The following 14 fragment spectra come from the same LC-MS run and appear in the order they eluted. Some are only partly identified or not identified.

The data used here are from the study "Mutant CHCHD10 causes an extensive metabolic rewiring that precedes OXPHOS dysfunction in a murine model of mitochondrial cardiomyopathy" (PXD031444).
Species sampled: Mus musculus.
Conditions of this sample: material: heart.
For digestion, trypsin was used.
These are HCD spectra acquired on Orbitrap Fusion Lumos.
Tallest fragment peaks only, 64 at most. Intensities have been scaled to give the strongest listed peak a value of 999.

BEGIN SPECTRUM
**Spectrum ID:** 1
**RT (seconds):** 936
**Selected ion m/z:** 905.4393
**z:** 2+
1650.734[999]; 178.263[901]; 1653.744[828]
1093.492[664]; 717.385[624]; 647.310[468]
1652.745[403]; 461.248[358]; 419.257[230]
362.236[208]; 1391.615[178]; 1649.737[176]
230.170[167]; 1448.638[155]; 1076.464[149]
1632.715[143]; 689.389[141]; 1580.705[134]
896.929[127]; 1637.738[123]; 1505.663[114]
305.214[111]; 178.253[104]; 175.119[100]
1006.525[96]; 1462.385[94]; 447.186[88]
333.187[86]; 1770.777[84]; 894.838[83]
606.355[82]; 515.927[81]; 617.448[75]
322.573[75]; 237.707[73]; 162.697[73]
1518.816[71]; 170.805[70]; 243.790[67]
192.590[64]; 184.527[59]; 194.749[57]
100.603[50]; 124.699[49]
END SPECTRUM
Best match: [+304.2071]-GGP[+15.9949]GQP[+15.9949]GFEGEQGTR [favoured]
Matched peaks:
175.119,y1
305.214,whole tag
333.187,y3
362.236,b1
419.257,b2
447.186,internal P[+15.9949]GFE
461.248,y4
647.310,y6
689.389,a5
717.385,b5
896.929,precursor-NH3++
1076.464,y10-NH3
1093.492,y10
1391.615,y13
1448.638,y14

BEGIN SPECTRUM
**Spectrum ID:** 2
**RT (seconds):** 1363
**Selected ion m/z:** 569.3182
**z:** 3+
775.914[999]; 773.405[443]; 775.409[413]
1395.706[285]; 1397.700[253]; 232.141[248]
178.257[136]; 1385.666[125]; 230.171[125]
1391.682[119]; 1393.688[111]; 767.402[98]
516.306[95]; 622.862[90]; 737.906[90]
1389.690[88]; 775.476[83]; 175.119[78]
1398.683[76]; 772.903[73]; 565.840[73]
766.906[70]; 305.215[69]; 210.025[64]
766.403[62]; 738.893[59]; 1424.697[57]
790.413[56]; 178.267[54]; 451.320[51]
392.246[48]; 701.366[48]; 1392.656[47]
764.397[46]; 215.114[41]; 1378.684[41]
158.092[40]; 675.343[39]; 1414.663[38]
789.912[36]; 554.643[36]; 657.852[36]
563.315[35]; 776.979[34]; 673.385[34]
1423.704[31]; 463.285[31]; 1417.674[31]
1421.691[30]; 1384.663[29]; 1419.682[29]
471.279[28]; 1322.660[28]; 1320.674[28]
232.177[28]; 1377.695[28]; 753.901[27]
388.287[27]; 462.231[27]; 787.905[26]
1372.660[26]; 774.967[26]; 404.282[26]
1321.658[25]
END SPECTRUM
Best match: unidentified

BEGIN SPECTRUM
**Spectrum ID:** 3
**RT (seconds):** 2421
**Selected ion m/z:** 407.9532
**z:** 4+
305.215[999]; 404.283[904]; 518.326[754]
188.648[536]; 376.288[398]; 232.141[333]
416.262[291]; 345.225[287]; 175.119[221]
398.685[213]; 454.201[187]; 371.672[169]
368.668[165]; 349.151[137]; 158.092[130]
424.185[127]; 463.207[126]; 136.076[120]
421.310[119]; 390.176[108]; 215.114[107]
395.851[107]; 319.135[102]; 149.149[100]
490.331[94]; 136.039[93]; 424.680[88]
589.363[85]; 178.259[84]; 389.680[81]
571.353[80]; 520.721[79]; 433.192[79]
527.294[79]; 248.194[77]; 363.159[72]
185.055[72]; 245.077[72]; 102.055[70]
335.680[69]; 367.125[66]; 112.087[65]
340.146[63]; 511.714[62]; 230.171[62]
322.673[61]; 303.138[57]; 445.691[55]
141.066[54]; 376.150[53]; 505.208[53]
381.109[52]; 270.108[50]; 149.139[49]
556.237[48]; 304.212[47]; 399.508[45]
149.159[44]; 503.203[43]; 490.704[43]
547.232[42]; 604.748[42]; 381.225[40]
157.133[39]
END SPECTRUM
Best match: [+304.2071]-VNADEVGGEALGR plus a calcium ion in place of two protons (+37.947 Da), site not determined [probable]
Matched peaks:
102.055,Imm-E
112.087,Imm-R-NH3
158.092,y1-NH3
175.119,y1
215.114,y2-NH3
232.141,y2
245.077,internal DE
305.215,whole tag
340.146,y7-H2O++
345.225,y3
349.151,y7++
376.288,a1
381.109,internal VGGE[+37.9469]
389.680,y8-H2O++
390.176,y8-NH3++
398.685,y8++
404.283,b1
416.262,y4
454.201,y9-H2O++
463.207,y9++
490.331,a2
511.714,y10-H2O++
518.326,b2
520.721,y10++
547.232,y11-H2O++
556.237,y11++
571.353,b3-H2O
589.363,b3
604.748,y12-NH3++

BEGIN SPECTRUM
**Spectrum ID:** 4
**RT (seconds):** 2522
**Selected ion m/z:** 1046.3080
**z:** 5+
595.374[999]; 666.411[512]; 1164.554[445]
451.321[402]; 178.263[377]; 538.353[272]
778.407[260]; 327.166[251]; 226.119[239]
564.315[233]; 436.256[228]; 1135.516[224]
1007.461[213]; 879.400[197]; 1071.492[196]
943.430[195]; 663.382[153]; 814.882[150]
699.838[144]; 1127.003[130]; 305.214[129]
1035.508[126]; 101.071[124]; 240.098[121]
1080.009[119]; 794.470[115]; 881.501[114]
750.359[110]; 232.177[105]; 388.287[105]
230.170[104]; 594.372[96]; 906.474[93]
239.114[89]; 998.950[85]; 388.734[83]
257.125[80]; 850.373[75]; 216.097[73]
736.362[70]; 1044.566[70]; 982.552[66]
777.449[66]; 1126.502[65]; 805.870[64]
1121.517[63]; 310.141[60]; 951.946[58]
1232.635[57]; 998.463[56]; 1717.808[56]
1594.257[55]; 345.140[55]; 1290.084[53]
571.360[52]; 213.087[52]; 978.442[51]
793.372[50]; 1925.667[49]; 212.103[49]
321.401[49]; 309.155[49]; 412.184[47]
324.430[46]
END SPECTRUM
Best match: [+304.2071]-MQVDQEEPHTEEQQQQPQTPAENK[+304.2071]AESEEMETSQAGSK[+304.2071] at M+1 [probable]
Modifications: a TMTpro tag on the N-terminus, a TMTpro tag on K24 and a TMTpro tag on K38
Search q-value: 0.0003
Protein match: Heat shock 70 kDa protein 4 (Hspa4, Q61316)
Location: 522-559
Matched peaks:
101.071,Imm-Q
216.097,internal SQ
226.119,internal QP
239.114,internal HT
257.125,internal QQ
305.214,whole tag
309.155,internal PQT-H2O
327.166,internal PQT
388.734,y5-H2O++
412.184,internal PAEN
436.256,b1
451.321,y1
538.353,y2
564.315,b2
595.374,y3
663.382,b3
666.411,y4
699.838,b9++
750.359,b10++
777.449,y5-NH3
778.407,b4
794.470,y5
805.870,b11-H2O++
814.882,b11++
879.400,b12++
881.501,y6
906.474,b5
943.430,b13++
982.552,y7
998.463,b14-H2O++
998.950,b14-NH3++
1007.461,b14++
1035.508,b6
1071.492,b15++
1127.003,b16-NH3++
1135.516,b16++
1164.554,b7
1290.084,b19-NH3++

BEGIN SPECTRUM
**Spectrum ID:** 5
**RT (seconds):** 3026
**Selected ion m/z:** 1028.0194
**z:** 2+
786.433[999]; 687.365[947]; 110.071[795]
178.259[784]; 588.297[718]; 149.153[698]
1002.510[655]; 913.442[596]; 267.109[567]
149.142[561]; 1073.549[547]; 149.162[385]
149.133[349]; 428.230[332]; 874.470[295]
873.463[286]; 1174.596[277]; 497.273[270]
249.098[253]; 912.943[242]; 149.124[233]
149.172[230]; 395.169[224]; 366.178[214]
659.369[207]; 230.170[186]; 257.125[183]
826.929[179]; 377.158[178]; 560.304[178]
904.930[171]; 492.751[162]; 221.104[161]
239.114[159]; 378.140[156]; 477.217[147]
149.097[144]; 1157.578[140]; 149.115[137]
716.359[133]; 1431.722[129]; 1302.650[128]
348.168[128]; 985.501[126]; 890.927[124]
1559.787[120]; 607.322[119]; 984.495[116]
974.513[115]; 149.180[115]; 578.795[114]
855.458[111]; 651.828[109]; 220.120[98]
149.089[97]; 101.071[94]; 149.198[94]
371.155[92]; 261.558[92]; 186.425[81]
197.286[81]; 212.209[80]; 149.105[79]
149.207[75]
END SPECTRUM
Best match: [+304.2071]-D[-18.0106]GEVVSEATQQQHEVL [uncertain]; or [+304.2071]-DGE[-18.0106]VVSEATQQQHEVL [outside chance]
The fragments leave the site open.
Protein match: Desmin (Des, P31001)
Location: 454-469
Matched peaks (top candidate):
101.071,Imm-Q
110.071,Imm-H
348.168,internal HEV-H2O
366.178,internal HEV
377.158,internal QHE-H2O
395.169,internal QHE
497.273,y4
560.304,a3
588.297,b3
607.322,y5-H2O
659.369,a4
687.365,b4
786.433,b5
855.458,b6-H2O
873.463,b6
874.470,b6 13C
912.943,b14++
974.513,a7
984.495,b7-H2O
985.501,b7-H2O 13C
1002.510,b7
1073.549,b8
1174.596,b9
1302.650,b10

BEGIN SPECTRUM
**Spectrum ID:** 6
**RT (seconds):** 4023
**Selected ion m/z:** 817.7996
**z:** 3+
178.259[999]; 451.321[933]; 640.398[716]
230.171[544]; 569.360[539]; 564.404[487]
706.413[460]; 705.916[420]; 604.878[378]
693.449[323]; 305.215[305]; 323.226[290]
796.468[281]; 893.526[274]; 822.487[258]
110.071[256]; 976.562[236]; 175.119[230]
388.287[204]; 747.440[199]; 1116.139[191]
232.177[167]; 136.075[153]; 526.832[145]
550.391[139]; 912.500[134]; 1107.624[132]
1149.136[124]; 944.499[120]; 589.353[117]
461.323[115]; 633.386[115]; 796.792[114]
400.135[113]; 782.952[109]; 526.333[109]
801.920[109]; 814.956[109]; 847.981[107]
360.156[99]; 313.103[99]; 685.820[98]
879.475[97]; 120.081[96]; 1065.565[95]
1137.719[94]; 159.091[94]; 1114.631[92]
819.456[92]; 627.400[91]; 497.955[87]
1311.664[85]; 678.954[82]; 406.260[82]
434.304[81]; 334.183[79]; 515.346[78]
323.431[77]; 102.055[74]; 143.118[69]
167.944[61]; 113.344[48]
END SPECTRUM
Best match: [+304.2071]-K[+304.2071]AITDAAMM[+15.9949]AEELK[+304.2071] at M+1 [probable]
Modifications: a TMTpro tag on the N-terminus, a TMTpro tag on K1, oxidation on M9 and a TMTpro tag on K14
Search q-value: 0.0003
Matched peaks:
102.055,Imm-E
305.215,whole tag
451.321,y1
461.323,b3++
564.404,y2
569.360,b5++
604.878,b6++
640.398,b7++
693.449,y3
705.916,b8++
706.413,b8++ 13C
814.956,b10++
822.487,y4
879.475,b11++
893.526,y5
976.562,y6-CH4SO
1137.719,b5

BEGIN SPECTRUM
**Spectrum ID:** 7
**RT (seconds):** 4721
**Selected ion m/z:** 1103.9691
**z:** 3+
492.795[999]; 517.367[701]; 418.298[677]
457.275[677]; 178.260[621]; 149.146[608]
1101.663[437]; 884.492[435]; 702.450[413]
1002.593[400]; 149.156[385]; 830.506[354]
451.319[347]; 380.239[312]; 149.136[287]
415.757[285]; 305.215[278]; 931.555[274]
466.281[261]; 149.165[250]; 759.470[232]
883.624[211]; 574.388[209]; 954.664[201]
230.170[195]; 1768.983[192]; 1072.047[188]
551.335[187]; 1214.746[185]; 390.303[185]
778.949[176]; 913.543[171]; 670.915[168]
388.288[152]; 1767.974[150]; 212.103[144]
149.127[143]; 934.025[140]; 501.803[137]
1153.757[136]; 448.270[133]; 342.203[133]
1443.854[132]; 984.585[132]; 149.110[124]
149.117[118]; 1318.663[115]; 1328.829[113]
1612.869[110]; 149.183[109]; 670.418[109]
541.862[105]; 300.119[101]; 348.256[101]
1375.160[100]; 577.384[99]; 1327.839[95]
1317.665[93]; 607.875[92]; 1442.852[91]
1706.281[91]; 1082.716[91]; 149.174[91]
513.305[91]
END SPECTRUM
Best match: [+304.2071]-LVGQGATAVLLDVPDSEGEAQAK[+304.2071]K[+304.2071] at M+1 [secure]
Modifications: a TMTpro tag on the N-terminus, a TMTpro tag on K23 and a TMTpro tag on K24
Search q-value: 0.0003
Protein match: 3-hydroxyacyl-CoA dehydrogenase type-2 (Hsd17b10, A2AFQ2)
Location: 30-53
Matched peaks:
300.119,internal PDS
305.215,whole tag
342.203,internal LLD
390.303,a1
418.298,b1
451.319,y1
517.367,b2
541.862,y4++
574.388,b3
577.384,y5++
670.418,y7++
670.915,y7++ 13C
702.450,b4
759.470,b5
830.506,b6
883.624,y2
884.492,y11++
913.543,b7-H2O
931.555,b7
934.025,y12++
954.664,y3
984.585,b8-H2O
1002.593,b8
1082.716,y4
1101.663,b9
1153.757,y5
1214.746,b10
1327.839,b11
1442.852,b12
1443.854,b12 13C
1767.974,y11
1768.983,y11 13C

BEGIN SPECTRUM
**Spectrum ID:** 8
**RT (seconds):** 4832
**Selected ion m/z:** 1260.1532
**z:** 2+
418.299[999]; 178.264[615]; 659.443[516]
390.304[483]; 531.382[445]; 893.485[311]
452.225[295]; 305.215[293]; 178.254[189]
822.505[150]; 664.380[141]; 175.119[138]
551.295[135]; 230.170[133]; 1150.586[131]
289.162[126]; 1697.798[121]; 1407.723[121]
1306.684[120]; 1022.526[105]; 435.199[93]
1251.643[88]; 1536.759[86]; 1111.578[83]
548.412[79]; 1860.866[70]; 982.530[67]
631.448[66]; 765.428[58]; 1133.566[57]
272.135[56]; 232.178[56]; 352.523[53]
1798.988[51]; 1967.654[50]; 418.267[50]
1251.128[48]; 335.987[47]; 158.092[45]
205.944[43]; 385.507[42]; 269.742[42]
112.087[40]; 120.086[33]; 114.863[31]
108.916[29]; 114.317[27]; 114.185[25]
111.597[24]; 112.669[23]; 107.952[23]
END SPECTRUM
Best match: [+304.2071]-LLQYC[+57.0215]ETGVQEGATLVYGGR at M+1 [secure]
Modifications: a TMTpro tag on the N-terminus and carbamidomethylation on C5
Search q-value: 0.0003
Protein match: Mitochondrial 10-formyltetrahydrofolate dehydrogenase (Aldh1l2, Q8K009)
Location: 779-798
Matched peaks:
112.087,Imm-R-NH3
158.092,y1-NH3
175.119,y1
272.135,y3-NH3
289.162,y3
305.215,whole tag
390.304,a1
418.299,b1
435.199,y4-NH3
452.225,y4
531.382,b2
551.295,y5
631.448,a3
659.443,b3
664.380,y6
765.428,y7
822.505,b4
893.485,y9
982.530,b5
1022.526,y10
1111.578,b6
1133.566,y11-NH3
1150.586,y11
1251.128,precursor-NH3++
1251.643,b8-H2O
1306.684,y13
1407.723,y14
1536.759,y15

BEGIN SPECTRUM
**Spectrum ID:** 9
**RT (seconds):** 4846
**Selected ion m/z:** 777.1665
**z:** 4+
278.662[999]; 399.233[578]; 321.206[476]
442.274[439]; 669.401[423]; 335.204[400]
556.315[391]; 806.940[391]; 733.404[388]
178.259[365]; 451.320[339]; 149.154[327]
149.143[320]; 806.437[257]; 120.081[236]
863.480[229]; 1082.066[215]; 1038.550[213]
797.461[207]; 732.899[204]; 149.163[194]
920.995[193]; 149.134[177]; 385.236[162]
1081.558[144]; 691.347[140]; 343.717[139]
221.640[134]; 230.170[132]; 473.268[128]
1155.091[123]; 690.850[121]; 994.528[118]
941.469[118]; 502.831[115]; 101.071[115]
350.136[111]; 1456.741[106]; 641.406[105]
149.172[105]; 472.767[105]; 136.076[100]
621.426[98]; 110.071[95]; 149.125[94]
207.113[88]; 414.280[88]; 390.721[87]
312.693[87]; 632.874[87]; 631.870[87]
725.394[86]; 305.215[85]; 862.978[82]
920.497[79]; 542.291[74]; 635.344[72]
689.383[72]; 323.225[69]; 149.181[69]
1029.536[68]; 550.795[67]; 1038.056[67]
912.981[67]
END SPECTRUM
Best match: [+304.2071]-HNIQFSSFDIFSDEEVRQGLK[+304.2071] at M+1 [secure]
Modifications: a TMTpro tag on the N-terminus and a TMTpro tag on K21
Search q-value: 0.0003
Protein match: Glutaredoxin-3 (Glrx3, Q9CQM9)
Location: 174-194
Matched peaks:
101.071,Imm-Q
110.071,Imm-H
120.081,Imm-F
221.640,b1++
278.662,b2++
305.215,whole tag
335.204,b3++
350.136,internal SFD
390.721,b4-NH3++
399.233,b4++
414.280,a1
442.274,b1
451.320,y1
472.767,b5++
473.268,b5++ 13C
502.831,y6++
550.795,b7-H2O++
556.315,b2
621.426,y3
631.870,y8++
641.406,a3
669.401,b3
689.383,y9++
690.850,b9++
691.347,b9++ 13C
732.899,y10++
733.404,y10++ 13C
797.461,b4
806.437,y11++
806.940,y11++ 13C
862.978,y12++
863.480,y12++ 13C
920.497,y13++
920.995,y13++ 13C

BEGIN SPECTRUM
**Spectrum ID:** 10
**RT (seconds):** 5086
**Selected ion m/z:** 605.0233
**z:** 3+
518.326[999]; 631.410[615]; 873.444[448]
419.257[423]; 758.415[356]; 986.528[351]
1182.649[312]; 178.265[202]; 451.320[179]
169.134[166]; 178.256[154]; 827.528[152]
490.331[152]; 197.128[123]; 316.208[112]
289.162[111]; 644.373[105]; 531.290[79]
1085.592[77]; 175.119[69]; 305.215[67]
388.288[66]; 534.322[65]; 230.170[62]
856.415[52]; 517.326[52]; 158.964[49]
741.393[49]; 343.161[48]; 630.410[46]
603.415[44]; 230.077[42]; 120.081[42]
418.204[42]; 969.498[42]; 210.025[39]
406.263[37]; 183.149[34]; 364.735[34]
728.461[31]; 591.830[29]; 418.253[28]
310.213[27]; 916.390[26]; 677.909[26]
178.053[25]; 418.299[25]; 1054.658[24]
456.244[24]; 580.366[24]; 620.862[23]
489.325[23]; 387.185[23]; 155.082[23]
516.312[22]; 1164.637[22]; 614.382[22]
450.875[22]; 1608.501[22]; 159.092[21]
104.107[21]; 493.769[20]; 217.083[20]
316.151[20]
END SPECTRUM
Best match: [+304.2071]-NVLPVLN[+0.9840]NLLENR [secure]
Modifications: a TMTpro tag on the N-terminus and deamidation on N7
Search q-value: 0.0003
Protein match: von Willebrand factor A domain-containing protein 8 (Vwa8, Q8CC88)
Location: 183-195
Matched peaks:
169.134,internal PV-CO
175.119,y1
197.128,internal PV
230.077,internal N[+0.9840]N
289.162,y2
305.215,whole tag
310.213,internal VLP
343.161,internal LN[+0.9840]N
418.204,y3
419.257,b1
456.244,internal LN[+0.9840]NL
490.331,a2
493.769,y8++
518.326,b2
531.290,y4
591.830,y10++
603.415,a3
614.382,b3-NH3
631.410,b3
644.373,y5
728.461,b4
741.393,y6-NH3
758.415,y6
827.528,b5
856.415,y7-NH3
873.444,y7
969.498,y8-NH3
986.528,y8
1085.592,y9
1164.637,y10-H2O
1182.649,y10

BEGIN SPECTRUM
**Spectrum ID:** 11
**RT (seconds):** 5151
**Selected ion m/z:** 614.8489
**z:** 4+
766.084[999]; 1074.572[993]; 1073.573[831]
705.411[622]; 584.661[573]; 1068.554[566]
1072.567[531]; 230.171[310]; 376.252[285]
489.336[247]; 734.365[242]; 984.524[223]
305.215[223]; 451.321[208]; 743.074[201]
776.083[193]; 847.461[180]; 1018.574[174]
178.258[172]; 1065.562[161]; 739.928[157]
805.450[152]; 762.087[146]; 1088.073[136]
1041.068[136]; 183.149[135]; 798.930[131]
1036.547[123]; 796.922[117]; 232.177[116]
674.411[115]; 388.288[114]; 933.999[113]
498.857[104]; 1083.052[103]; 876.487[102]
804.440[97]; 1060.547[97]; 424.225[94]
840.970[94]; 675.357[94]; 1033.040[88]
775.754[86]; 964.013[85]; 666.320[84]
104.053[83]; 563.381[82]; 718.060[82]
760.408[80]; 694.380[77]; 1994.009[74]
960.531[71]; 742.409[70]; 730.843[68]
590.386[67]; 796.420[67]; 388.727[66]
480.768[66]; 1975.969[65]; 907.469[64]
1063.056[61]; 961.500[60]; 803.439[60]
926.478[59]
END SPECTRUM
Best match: [+304.2071]-AITDAAMMAEELK[+304.2071]K[+304.2071] and a sodium ion in place of a proton (+21.982 Da), position not fixed by the fragments [probable]
Matched peaks:
104.053,Imm-M
305.215,whole tag
376.252,b1
451.321,y1
489.336,b2
498.857,y3++
563.381,y4++
584.661,y10+++
590.386,b3
674.411,y6++
694.380,y13+++
705.411,b4
739.928,y7++
805.450,y8++
840.970,y9++
876.487,y10++
933.999,y11++
984.524,y12++
1041.068,y13++

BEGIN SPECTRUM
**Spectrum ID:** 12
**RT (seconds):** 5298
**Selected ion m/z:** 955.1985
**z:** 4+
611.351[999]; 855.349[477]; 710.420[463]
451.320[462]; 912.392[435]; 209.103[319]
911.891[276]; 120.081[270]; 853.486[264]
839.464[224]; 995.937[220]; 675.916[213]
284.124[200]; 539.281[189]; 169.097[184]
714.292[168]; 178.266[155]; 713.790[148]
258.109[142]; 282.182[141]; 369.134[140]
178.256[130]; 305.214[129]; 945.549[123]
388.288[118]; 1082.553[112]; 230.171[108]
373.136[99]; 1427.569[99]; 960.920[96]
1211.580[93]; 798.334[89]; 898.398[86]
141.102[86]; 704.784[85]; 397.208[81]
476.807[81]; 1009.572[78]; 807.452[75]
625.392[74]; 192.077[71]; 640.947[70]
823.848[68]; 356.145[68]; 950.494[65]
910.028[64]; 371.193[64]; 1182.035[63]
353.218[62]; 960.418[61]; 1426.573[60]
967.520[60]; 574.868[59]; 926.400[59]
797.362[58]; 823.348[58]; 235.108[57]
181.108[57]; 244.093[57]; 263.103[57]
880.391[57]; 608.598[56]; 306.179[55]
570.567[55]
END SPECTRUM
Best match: AHC[+57.0215]LSEVEHDTM[+15.9949]PADLPAIAADFVEDQEVC[+57.0215]K[+304.2071] [favoured]; or AHC[+57.0215]LSEVEH[+15.9949]DTMPADLPAIAADFVEDQEVC[+57.0215]K[+304.2071] [outside chance]
The fragments leave the site open.
Protein match: Albumin (Alb, P07724)
Location: 311-341
Matched peaks (top candidate):
120.081,Imm-F
141.102,internal PA-CO
169.097,internal PA
181.108,a2
209.103,b2
235.108,internal DF-CO
244.093,internal DQ
258.109,internal QE
263.103,internal DF
282.182,internal LPA
284.124,internal PAD
305.214,whole tag
306.179,y2++
353.218,internal PAIA
369.134,b3
371.193,internal IAAD
373.136,internal EDQ
397.208,internal PADL
451.320,y1
539.281,internal PAIAAD
570.567,b15+++
611.351,y2
704.784,b12-H2O++
710.420,y3
713.790,b12++
714.292,b12++ 13C
797.362,b7
839.464,y4
855.349,b15++
911.891,b16++
912.392,b16++ 13C
926.400,b8
950.494,y5-NH3
960.418,b17++
960.920,b17++ 13C
967.520,y5
995.937,b18++
1082.553,y6
1211.580,y7
1426.573,b12
1427.569,b12 13C

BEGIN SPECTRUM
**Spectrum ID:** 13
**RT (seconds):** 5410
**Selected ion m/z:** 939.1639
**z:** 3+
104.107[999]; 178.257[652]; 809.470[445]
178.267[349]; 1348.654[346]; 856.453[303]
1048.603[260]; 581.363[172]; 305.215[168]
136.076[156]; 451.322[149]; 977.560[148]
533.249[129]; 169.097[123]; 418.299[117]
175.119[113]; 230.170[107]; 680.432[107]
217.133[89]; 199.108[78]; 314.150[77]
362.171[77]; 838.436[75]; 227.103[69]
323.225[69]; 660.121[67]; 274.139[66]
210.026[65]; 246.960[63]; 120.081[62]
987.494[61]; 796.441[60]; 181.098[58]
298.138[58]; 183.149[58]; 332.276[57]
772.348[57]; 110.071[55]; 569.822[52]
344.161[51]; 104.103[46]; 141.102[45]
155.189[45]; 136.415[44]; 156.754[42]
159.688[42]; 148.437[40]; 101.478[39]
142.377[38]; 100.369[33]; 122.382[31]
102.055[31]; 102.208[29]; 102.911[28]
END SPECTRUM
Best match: [+304.2071]-LYVEPAAP[+15.9949]FSAPTYMPTPEAVSR at M+1 [favoured]
Matched peaks:
102.055,Imm-E
120.081,Imm-F
136.076,Imm-Y
175.119,y1
298.138,internal EPA
305.215,whole tag
344.161,internal PTY-H2O
362.171,internal PTY
418.299,b1
581.363,b2
680.432,b3
809.470,b4
838.436,y8-H2O
856.453,y8
977.560,b6
987.494,y9
1048.603,b7
1348.654,y12

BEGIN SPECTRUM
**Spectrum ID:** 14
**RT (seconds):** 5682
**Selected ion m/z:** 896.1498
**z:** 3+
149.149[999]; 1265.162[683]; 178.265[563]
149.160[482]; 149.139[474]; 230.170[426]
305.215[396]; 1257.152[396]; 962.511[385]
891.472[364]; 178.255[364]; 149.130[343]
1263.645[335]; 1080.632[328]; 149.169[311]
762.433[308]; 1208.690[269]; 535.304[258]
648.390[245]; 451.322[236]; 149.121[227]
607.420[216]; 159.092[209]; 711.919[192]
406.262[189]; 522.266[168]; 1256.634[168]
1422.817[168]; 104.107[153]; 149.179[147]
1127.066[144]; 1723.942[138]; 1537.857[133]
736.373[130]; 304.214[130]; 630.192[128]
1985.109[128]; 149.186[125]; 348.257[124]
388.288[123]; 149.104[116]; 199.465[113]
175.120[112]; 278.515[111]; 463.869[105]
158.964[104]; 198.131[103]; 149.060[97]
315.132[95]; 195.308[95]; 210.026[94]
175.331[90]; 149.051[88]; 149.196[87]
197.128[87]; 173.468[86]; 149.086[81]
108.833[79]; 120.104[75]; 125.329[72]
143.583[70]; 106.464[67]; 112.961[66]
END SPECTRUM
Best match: [+304.2071]-TELNEAWDTLQGLTSDRK[+304.2071] at M+1 [secure]
Modifications: a TMTpro tag on the N-terminus and a TMTpro tag on K18
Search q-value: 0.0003
Protein match: Spectrin alpha chain, erythrocytic 1 (Spta1, P08032)
Location: 1263-1280
Matched peaks:
159.092,Imm-W
304.214,y2++
305.215,whole tag
315.132,internal NEA
406.262,b1
451.322,y1
535.304,b2
607.420,y2
648.390,b3
711.919,y10++
762.433,b4
891.472,b5
962.511,b6
1080.632,y7
1208.690,y8
1422.817,y10
1537.857,y11
1723.942,y12